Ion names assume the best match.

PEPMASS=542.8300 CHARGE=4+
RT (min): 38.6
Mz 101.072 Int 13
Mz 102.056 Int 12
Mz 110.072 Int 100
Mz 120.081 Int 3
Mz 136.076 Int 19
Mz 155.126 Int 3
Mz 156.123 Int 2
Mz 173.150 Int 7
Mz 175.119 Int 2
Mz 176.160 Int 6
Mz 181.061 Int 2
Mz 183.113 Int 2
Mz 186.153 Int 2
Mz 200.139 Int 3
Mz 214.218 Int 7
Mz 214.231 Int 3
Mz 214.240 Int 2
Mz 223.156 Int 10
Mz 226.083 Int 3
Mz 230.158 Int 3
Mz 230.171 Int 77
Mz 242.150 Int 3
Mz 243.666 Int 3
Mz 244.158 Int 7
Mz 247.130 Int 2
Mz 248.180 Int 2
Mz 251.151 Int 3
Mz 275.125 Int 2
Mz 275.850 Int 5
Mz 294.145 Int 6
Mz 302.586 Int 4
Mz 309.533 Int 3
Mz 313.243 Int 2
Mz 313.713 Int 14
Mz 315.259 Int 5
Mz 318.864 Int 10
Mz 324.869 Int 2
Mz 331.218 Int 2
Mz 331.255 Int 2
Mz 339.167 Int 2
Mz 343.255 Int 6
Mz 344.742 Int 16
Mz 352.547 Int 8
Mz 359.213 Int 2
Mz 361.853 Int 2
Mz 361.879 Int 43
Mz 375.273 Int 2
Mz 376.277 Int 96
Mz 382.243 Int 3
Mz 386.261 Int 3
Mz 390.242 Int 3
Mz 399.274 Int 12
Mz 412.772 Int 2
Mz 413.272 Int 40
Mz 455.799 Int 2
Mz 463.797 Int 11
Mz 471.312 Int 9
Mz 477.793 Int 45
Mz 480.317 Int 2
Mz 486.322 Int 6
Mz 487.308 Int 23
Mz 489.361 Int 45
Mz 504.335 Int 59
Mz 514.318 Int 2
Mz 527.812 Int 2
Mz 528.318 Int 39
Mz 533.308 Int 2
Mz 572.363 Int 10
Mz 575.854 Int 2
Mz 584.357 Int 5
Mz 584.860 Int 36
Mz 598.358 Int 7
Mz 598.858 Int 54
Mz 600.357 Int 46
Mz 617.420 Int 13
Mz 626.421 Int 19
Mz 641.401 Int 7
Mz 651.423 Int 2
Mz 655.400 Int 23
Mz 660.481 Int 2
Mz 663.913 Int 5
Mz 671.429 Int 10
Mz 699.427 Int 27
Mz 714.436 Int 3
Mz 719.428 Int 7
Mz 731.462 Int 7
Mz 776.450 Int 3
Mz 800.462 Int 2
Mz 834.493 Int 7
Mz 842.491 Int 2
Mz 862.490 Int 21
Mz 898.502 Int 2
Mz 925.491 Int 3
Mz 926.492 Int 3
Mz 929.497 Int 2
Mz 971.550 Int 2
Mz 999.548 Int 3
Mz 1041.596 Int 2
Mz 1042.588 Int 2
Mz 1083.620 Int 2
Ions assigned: imm. Q at 101.072; imm. E at 102.056; imm. H at 110.072; whole tag at 230.171; int LQ at 242.150; y(2)-NH3(2+) at 244.158; b(3)(3+) at 275.850; b(4)(3+) at 318.864; b(1) at 331.218; b(2)(2+) at 344.742; b(5)(3+) at 361.879; y(1) at 376.277; b(3)(2+) at 413.272; b(4)(2+) at 477.793; y(2)-H2O at 486.322; y(2)-NH3 at 487.308; y(2) at 504.335; b(5)-H2O(2+) at 533.308; b(6)(2+) at 598.858; y(3) at 617.420; b(7)(2+) at 655.400; a(2) at 660.481; y(4)-NH3 at 714.436; b(8)(2+) at 719.428; y(4) at 731.462; b(9)(2+) at 776.450; y(5)-NH3 at 842.491; b(5) at 1083.620
Candidate peptides:
  (+229.16)-TK(+229.16)HEEILQNLQK(+229.16) 90%
Mods: a TMT 6/10/11-plex tag on the N-terminus, a TMT 6/10/11-plex tag on K2 and a TMT 6/10/11-plex tag on K12
Precursor mass error: -1.1 ppm
Intensity explained: 57%
Precursor neutral mass: 2167.291 Da
Stretches of unproven order: none
Further peaks fit a co-eluting peptide: (+229.16)-IGAEVYHHLK(+229.16), 3+, precursor 542.33. Ions: b(3) at 471.312; y(2) at 489.361; b(4) at 600.357; y(3) at 626.421; b(5) at 699.427; b(6) at 862.490; b(7) at 999.548

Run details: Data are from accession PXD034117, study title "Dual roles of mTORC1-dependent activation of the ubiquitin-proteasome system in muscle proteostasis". Sample species: Mus musculus. Conditions of this sample: material: skeletal muscle. Protease for the digest: trypsin. MS instrument: Q Exactive HF.